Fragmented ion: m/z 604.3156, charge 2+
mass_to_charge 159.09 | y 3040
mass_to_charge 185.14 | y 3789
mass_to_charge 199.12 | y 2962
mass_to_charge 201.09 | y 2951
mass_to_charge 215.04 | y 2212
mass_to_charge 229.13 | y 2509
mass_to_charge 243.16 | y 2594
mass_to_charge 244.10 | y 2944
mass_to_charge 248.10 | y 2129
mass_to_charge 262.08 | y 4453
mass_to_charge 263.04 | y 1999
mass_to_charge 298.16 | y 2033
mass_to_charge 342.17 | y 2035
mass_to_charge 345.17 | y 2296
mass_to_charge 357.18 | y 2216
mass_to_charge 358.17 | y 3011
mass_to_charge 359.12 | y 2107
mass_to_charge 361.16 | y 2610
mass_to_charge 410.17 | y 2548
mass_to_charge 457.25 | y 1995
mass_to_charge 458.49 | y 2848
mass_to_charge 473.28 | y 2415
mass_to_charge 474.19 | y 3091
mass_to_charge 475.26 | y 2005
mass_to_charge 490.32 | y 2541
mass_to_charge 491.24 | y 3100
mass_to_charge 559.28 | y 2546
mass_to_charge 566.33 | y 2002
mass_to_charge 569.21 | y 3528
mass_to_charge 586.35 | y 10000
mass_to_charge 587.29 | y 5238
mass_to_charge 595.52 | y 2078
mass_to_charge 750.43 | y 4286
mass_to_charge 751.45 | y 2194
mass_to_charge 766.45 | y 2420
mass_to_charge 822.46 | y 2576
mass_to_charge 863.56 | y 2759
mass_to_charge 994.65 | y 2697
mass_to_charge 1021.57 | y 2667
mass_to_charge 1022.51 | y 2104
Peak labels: a2 159.09, b3 244.10, y2 262.08, b4 345.17, y3 361.16, y4-NH3 457.25, y4 474.19, a6 559.28, b6-H2O 569.21, p-H2O²⁺ 595.52, y6 750.43, y6+i 751.45, y7 863.56, y9 1021.57, y9+i 1022.51
First choice: N[Deamidated]AGTIEFLVDK
Posterior probability: 95%
Mods: deamidation on N1; Formula: C54H86N12O19; Theoretical neutral mass: 1206.6132 Da; Explained intensity: 37%; Residues whose order the peaks leave open: N1-A2, E6-F7, D10-K11

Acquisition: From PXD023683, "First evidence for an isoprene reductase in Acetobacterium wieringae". The proteins underwent trypsin digestion. Mass spectrometer: Orbitrap Fusion Lumos. Fragmentation method: HCD. Fragment tolerance: 0.5 m/z.